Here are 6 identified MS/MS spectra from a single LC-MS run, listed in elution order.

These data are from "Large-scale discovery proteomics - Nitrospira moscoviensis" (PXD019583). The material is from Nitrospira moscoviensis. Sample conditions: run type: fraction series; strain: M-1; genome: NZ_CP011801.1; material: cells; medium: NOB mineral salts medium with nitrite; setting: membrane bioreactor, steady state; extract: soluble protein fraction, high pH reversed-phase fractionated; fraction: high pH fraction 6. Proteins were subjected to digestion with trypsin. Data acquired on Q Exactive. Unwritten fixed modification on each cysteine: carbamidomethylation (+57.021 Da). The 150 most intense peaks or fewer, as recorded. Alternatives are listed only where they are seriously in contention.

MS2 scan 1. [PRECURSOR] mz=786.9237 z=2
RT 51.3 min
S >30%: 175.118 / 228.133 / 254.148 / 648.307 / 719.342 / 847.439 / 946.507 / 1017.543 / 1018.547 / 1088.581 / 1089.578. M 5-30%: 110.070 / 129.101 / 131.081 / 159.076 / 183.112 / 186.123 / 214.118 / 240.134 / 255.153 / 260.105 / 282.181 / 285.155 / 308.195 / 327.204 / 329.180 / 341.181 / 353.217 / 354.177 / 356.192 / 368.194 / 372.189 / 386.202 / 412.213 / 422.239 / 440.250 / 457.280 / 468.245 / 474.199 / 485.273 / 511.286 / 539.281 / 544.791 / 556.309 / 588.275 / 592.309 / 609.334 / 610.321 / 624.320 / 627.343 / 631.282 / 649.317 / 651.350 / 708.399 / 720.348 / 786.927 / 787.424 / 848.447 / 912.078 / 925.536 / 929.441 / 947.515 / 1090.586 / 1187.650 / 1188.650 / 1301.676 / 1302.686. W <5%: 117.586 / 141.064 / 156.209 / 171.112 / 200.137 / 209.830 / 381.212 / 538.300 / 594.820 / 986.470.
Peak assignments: 131.081 [a2] | 141.064 [b2-H2O] | 159.076 [b2] | 171.112 [VA internal] | 175.118 [y1] | 186.123 [NV-CO internal] | 200.137 [KA internal] | 214.118 [NV internal] | 228.133 [LN internal] | 254.148 [b3-H2O] | 255.153 [b3-H2O iso1] | 285.155 [NVA internal] | 327.204 [LNV internal] | 329.180 [TLN internal] | 356.192 [NVAA internal] | 368.194 [b4-H2O] | 386.202 [b4] | 468.245 [b5-NH3] | 474.199 [PGFGD internal] | 485.273 [b5] | 538.300 [b6-H2O] | 539.281 [b6-NH3] | 544.791 [y11++] | 556.309 [b6] | 609.334 [b7-H2O] | 610.321 [b7-NH3] | 627.343 [b7] | 631.282 [y6-NH3] | 648.307 [y6] | 651.350 [y13++] | 708.399 [b8-H2O] | 719.342 [y7] | 720.348 [y7 iso1] | 786.927 [p++] | 787.424 [p++ iso1] | 847.439 [y8] | 848.447 [y8 iso1] | 925.536 [b10] | 946.507 [y9] | 947.515 [y9 iso1] | 1017.543 [y10] | 1018.547 [y10 iso1] | 1088.581 [y11] | 1089.578 [y11 iso1] | 1090.586 [y11 iso2] | 1187.650 [y12] | 1188.650 [y12 iso1]
Top candidate: GTLNVAAVKAPGFGDR
Conf.: 99%
PTMs: none
Protein's organism: Nitrospira moscoviensis
Observed mass: 1571.833 Da

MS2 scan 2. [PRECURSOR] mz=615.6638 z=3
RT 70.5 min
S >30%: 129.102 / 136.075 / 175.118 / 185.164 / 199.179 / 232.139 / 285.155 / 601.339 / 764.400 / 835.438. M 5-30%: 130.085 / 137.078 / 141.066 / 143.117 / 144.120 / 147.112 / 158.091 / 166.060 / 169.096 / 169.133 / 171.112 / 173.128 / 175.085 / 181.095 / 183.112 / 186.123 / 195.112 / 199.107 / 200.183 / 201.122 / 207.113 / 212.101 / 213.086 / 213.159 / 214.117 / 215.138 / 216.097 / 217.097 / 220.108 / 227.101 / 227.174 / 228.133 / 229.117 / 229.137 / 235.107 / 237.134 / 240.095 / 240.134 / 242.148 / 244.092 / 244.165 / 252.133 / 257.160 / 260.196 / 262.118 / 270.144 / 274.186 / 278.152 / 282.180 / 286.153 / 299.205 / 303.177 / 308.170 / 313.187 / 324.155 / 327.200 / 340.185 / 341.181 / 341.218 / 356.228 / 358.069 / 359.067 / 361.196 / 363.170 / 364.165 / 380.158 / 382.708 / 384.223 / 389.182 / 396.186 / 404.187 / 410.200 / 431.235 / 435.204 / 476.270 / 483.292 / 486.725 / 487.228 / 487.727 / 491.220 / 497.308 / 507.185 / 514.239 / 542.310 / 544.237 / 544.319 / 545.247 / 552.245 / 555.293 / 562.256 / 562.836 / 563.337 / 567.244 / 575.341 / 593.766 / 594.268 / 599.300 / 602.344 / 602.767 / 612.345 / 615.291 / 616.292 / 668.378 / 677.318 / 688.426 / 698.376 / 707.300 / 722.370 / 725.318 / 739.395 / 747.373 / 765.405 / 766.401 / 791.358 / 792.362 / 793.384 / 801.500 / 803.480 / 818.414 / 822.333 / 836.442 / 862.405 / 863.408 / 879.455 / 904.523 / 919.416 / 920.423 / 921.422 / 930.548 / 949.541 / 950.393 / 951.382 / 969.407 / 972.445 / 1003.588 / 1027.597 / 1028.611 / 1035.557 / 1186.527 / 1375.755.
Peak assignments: 136.075 [imm(Y)] | 137.078 [imm(Y) iso1] | 158.091 [y1-NH3] | 175.118 [y1] | 199.179 [a2] | 200.183 [a2 iso1] | 227.174 [b2] | 252.133 [PTA-H2O internal] | 270.144 [PTA internal] | 286.153 [y2-NH3] | 303.177 [y2] | 341.181 [PTAA internal] | 341.218 [b3] | 382.708 [y6++] | 431.235 [y3] | 544.319 [y4] | 601.339 [y5] | 602.344 [y5 iso1] | 722.370 [b7-NH3] | 739.395 [b7] | 747.373 [y6-NH3] | 764.400 [y6] | 765.405 [y6 iso1] | 818.414 [y7-NH3] | 835.438 [y7] | 836.442 [y7 iso1] | 879.455 [b9-H2O] | 1035.557 [y9]
Top candidate: IINEPTAASLAYGLQQR
Conf.: 99%
PTMs: none
Protein's organism: Nitrospira moscoviensis
Observed mass: 1843.970 Da

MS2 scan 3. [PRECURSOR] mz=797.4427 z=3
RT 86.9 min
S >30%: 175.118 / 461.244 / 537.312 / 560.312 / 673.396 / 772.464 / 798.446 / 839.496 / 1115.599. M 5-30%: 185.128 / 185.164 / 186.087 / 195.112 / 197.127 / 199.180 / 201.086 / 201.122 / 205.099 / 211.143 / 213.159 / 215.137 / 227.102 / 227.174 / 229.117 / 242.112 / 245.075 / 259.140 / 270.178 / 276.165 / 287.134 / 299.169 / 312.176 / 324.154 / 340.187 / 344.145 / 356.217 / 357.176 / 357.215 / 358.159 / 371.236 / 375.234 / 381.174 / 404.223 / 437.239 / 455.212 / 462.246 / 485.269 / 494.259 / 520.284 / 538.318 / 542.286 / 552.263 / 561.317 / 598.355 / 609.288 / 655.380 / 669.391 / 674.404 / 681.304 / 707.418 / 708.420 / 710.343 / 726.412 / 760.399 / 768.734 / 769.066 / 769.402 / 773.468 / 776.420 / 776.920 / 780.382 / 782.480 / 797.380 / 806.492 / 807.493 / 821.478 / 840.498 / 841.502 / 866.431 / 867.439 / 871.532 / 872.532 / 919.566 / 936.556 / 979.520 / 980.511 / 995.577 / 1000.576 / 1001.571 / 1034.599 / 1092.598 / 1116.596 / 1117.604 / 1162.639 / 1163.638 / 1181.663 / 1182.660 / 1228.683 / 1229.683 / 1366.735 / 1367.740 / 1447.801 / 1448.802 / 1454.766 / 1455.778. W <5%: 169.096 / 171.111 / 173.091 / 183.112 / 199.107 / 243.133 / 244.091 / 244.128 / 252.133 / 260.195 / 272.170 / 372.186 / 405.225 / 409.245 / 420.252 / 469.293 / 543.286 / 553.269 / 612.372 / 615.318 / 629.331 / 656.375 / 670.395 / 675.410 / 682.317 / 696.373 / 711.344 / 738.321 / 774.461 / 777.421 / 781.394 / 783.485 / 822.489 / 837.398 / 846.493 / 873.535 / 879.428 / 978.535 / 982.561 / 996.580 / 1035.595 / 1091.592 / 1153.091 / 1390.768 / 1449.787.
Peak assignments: 171.111 [GL internal] | 173.091 [AT internal] | 175.118 [y1] | 185.128 [b2] | 185.164 [VL-CO internal] | 186.087 [GGA internal] | 195.112 [PP internal] | 199.107 [PE-CO internal] | 201.122 [ID-CO internal] | 213.159 [VL internal] | 215.137 [EI-CO internal] | 227.102 [PE internal] | 229.117 [ID internal] | 243.133 [EI internal] | 244.091 [DAG internal] | 244.128 [KD internal] | 245.075 [DE internal] | 252.133 [GPP internal] | 259.140 [y2-NH3] | 270.178 [LVG internal] | 276.165 [y2] | 287.134 [GGAT internal] | 299.169 [AGLG internal] | 324.154 [PPE internal] | 340.187 [PEI internal] | 344.145 [DEV internal] | 357.176 [DAGL internal] | 358.159 [EID internal] | 372.186 [KDAG internal] | 381.174 [GPPE internal] | 404.223 [y4] | 405.225 [y4 iso1] | 420.252 [b9++] | 437.239 [PPEI internal] | 455.212 [PEID internal] | 461.244 [y5] | 462.246 [y5 iso1] | 552.263 [PPEID internal] | 553.269 [PPEID internal iso1] | 560.312 [y6] | 561.317 [y6 iso1] | 612.372 [b6] | 655.380 [y7-H2O] | 656.375 [y7-NH3] | 669.391 [b7] | 670.395 [b7 iso1] | 673.396 [y7] | 674.404 [y7 iso1] | 675.410 [y7 iso2] | 681.304 [PPEIDE internal] | 760.399 [b15++] | 772.464 [y8] | 773.468 [y8 iso1] | 776.420 [y15++] | 776.920 [y15++ iso1] | 777.421 [y15++ iso2] | 782.480 [b8] | 783.485 [b8 iso1] | 821.478 [b9-H2O] | 822.489 [b9-H2O iso1] | 839.496 [b9] | 840.498 [b9 iso1] | 841.502 [b9 iso2] | 871.532 [y9] | 872.532 [y9 iso1] | 873.535 [y9 iso2] | 936.556 [b10] | 982.561 [y10-H2O] | 1000.576 [y10] | 1001.571 [y10 iso1] | 1115.599 [y11] | 1116.596 [y11 iso1] | 1117.604 [y11 iso2] | 1162.639 [b12] | 1163.638 [b12 iso1] | 1228.683 [y12] | 1229.683 [y12 iso1] | 1454.766 [y14] | 1455.778 [y14 iso1]
Top candidate: LALKDAGLGPPEIDEVVLVGGATR
Conf.: 99%
PTMs: none
Protein's organism: Nitrospira moscoviensis
Observed mass: 2389.306 Da

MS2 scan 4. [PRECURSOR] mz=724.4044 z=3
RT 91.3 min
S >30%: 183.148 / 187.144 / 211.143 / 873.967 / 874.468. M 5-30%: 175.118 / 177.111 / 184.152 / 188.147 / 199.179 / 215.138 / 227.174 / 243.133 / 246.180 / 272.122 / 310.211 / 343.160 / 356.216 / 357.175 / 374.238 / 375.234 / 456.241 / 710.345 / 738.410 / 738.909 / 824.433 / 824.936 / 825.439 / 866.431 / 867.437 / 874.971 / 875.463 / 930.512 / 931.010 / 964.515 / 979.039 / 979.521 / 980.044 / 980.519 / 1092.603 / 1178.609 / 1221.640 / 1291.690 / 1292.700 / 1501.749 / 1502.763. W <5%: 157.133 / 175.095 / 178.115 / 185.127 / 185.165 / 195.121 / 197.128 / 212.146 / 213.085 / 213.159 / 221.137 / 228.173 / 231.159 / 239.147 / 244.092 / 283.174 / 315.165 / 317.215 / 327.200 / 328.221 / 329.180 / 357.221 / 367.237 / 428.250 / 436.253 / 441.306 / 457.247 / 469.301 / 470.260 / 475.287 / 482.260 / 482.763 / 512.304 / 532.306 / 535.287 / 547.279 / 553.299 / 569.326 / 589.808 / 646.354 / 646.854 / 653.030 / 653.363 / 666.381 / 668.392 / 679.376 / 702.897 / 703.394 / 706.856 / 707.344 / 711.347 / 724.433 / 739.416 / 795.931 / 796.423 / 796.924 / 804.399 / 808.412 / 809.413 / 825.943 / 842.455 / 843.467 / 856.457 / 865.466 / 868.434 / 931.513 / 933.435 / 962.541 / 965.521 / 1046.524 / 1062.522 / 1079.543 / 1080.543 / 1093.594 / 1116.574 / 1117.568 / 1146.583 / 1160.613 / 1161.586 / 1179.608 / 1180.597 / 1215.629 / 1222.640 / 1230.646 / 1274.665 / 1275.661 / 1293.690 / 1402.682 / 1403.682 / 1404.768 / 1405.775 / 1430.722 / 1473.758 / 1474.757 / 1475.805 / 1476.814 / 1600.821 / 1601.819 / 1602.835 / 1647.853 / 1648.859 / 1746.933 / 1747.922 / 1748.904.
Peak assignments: 187.144 [a2] | 188.147 [a2 iso1] | 197.128 [b2-H2O] | 215.138 [b2] | 244.092 [GDA internal] | 246.180 [y2] | 272.122 [VGD internal] | 310.211 [PIV internal] | 317.215 [y3] | 329.180 [TGAV internal] | 343.160 [VGDA internal] | 357.175 [GDAI internal] | 374.238 [y4] | 475.287 [y5] | 482.260 [PIVGD internal] | 532.306 [y6] | 553.299 [PIVGDA internal] | 589.808 [y11++] | 646.354 [y12++] | 646.854 [y12++ iso1] | 653.030 [y19+++] | 653.363 [y19+++ iso1] | 679.376 [y7] | 702.897 [y13++] | 703.394 [y13++ iso1] | 738.410 [y14++] | 738.909 [y14++ iso1] | 739.416 [y14++ iso2] | 795.931 [y15++] | 808.412 [y8] | 824.433 [y16++] | 824.936 [y16++ iso1] | 825.439 [y16++ iso2] | 825.943 [y16++ iso3] | 865.466 [y17-NH3++] | 873.967 [y17++] | 874.468 [y17++ iso1] | 874.971 [y17++ iso2] | 930.512 [y18++] | 931.010 [y18++ iso1] | 931.513 [y18++ iso2] | 964.515 [y9] | 965.521 [y9 iso1] | 979.039 [y19++] | 1062.522 [y10-NH3] | 1079.543 [y10] | 1080.543 [y10 iso1] | 1160.613 [y11-H2O] | 1161.586 [y11-NH3] | 1178.609 [y11] | 1179.608 [y11 iso1] | 1274.665 [y12-NH3] | 1275.661 [y12-NH3 iso1] | 1291.690 [y12] | 1292.700 [y12 iso1] | 1404.768 [y13] | 1405.775 [y13 iso1] | 1475.805 [y14] | 1476.814 [y14 iso1] | 1647.853 [y16] | 1648.859 [y16 iso1] | 1746.933 [y17] | 1747.922 [y17 iso1]
Top candidate: TIPIVGDAILVDREFGTGAVK
Conf.: 99%
PTMs: none
Protein's organism: Nitrospira moscoviensis
Observed mass: 2170.191 Da

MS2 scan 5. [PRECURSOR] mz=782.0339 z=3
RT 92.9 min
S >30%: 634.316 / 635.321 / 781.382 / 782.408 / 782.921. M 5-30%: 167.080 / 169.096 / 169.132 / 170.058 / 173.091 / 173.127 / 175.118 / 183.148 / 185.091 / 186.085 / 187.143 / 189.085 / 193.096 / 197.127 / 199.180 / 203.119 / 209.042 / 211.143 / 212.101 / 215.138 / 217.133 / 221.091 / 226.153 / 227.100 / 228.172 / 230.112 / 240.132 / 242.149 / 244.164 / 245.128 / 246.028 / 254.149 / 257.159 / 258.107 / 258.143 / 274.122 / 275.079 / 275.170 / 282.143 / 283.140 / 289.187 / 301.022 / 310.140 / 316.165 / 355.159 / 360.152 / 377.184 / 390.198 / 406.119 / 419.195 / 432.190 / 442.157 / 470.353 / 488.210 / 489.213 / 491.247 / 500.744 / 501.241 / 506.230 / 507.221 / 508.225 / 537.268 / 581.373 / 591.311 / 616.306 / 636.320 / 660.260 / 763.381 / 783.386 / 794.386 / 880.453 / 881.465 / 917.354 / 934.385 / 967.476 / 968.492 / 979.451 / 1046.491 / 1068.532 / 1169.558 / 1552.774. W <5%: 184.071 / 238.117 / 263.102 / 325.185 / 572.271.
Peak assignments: 212.101 [GAT-H2O internal] | 230.112 [GAT internal] | 242.149 [LGA internal] | 244.164 [a3] | 254.149 [b3-H2O] | 257.159 [y2-H2O] | 258.107 [GAE internal] | 258.143 [y2-NH3] | 275.170 [y2] | 360.152 [PFD internal] | 390.198 [y3] | 406.119 [CNM internal] | 432.190 [b4] | 488.210 [PFDQ internal] | 489.213 [TICN internal] | 507.221 [FPFD internal] | 508.225 [FPFD internal iso1] | 537.268 [y4] | 616.306 [y5-H2O] | 634.316 [y5] | 635.321 [y5 iso1] | 636.320 [y5 iso2] | 763.381 [y6-H2O] | 880.453 [y7] | 917.354 [b9-NH3] | 967.476 [y8] | 1068.532 [y9]
Top candidate: GTICNMGAELGATTSVFPFDQK
Conf.: 90%
PTMs: only the fixed ones
Protein's organism: Nitrospira moscoviensis
Observed mass: 2343.080 Da

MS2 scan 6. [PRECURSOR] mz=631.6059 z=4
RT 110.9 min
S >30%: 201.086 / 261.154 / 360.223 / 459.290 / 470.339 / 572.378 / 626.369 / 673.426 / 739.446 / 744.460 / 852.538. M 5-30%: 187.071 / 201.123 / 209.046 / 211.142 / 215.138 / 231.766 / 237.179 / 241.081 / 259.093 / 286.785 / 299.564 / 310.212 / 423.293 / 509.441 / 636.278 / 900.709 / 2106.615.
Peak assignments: 187.071 [EG internal] | 201.086 [AE internal] | 211.142 [PL internal] | 215.138 [TL internal] | 241.081 [EE-H2O internal] | 259.093 [EE internal] | 261.154 [y2] | 310.212 [PLV internal] | 360.223 [y3] | 423.293 [PLVI internal] | 459.290 [y4] | 572.378 [y5] | 626.369 [b6] | 673.426 [y6] | 739.446 [b7] | 744.460 [y7] | 852.538 [b8]
Top candidate: MGKPLVIIAEEVEGEALATLVVNK
Conf.: 90%
PTMs: none
Protein's organism: Nitrospira moscoviensis
Observed mass: 2522.394 Da